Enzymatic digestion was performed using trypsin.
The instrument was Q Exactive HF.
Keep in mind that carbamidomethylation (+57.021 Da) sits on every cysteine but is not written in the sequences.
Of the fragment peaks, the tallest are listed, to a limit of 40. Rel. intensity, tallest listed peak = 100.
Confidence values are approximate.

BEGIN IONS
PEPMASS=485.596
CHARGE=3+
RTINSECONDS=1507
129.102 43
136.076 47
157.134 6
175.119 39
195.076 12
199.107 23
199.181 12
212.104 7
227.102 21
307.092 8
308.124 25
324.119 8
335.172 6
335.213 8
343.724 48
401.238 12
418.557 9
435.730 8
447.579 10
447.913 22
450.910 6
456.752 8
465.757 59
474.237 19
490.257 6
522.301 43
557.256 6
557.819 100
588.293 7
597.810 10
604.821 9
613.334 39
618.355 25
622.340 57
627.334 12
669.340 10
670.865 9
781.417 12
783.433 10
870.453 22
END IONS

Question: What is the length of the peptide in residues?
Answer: 12 amino acid residues.

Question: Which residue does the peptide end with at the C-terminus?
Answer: Arginine, symbol R.

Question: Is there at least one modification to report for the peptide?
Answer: No, none to report.

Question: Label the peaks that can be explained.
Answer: 175.119 [y1]; 343.724 [y5++]; 401.238 [y6++]; 465.757 [y7++]; 522.301 [y8++]; 557.819 [y9++]; 622.340 [y10++]; 670.865 [y11++]; 447.579 [y11+++]; 212.104 [b2]; 335.213 [y5-NH3++]; 456.752 [y7-H2O++]; 613.334 [y10-H2O++]; 195.076 [b2-NH3]; 324.119 [b3-NH3]; 199.107 [int. PE-CO]; 227.102 [int. PE]

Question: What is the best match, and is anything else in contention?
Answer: NPEAIEDNKLRR, 99%